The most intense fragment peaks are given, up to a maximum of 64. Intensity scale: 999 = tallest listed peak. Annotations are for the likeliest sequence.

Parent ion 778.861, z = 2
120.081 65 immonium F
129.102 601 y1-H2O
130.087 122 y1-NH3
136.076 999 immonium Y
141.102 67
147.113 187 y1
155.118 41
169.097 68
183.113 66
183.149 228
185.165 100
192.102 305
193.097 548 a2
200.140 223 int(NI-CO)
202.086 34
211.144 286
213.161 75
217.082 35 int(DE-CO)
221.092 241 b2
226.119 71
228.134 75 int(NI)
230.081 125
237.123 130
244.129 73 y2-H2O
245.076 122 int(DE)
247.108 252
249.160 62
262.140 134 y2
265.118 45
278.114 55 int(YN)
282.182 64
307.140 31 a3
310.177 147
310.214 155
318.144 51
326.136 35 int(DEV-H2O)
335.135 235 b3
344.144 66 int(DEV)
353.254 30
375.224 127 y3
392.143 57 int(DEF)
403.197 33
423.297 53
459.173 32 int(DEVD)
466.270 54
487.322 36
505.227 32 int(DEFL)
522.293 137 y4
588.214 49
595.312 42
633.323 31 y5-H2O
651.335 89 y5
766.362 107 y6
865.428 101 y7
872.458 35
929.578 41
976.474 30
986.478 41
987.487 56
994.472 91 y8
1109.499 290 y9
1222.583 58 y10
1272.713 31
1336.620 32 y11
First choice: GYNIDEVDEFLDK
Assignment confidence: 99%
Other candidates: n/a
Mods: none
Matched intensity: 63%
Bond coverage: 11 of 12
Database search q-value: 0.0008
Neutral mass: 1555.707 Da

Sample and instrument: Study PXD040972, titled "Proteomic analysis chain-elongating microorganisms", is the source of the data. Cleaved with trypsin. Fragmentation: HCD; instrument: Q Exactive.